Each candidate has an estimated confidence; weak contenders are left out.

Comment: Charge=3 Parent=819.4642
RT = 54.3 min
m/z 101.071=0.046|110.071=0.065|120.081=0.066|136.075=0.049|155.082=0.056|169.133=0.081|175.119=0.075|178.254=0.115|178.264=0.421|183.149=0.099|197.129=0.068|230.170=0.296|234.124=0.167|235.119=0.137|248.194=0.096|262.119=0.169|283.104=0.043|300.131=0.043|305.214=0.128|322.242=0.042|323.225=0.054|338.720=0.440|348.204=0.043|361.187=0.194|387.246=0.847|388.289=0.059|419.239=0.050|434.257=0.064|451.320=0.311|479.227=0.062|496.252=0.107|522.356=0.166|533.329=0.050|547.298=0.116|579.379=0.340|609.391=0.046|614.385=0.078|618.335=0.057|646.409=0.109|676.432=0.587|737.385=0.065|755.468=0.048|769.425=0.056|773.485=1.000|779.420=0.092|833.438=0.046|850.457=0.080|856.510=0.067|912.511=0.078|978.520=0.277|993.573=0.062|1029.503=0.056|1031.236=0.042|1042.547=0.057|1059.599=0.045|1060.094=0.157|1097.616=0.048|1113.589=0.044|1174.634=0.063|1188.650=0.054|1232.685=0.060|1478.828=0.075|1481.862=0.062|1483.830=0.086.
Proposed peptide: NFVAPHLAQPVGNQPLPPGAK[+304.2071]
Assignment confidence: almost certain, 99%
Modifications: a TMTpro tag on K21 | Theoretical neutral mass: 2455.3661 Da | Precursor mass error: +1.9 ppm | Bonds covered: 12 of 20 | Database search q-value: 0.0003 | Observed mass: 2455.371 Da
Peak labels:
* 101.071 = imm(Q)
* 110.071 = imm(H)
* 120.081 = imm(F)
* 155.082 = internal-PG
* 169.133 = internal-PV-CO
* 197.129 = internal-PV
* 234.124 = a2
* 235.119 = internal-PH
* 262.119 = b2
* 300.131 = internal-GNQ
* 305.214 = tag ion
* 338.720 = y4²⁺
* 348.204 = internal-PHL
* 361.187 = b3
* 387.246 = y5²⁺
* 419.239 = internal-APHL
* 451.320 = y1
* 496.252 = internal-PVGNQ
* 522.356 = y2
* 547.298 = internal-PHLAQ
* 579.379 = y3
* 676.432 = y4
* 737.385 = b14²⁺
* 773.485 = y5
* 779.420 = b7
* 833.438 = b8-NH3
* 850.457 = b8
* 978.520 = b9
* 1174.634 = b11

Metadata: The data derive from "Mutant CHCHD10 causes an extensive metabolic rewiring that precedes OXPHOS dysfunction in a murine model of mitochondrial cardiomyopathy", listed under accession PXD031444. The biological source of the sample is Mus musculus. The sample: material: heart. The digestion used trypsin. Recorded with HCD fragmentation (instrument: Orbitrap Fusion Lumos).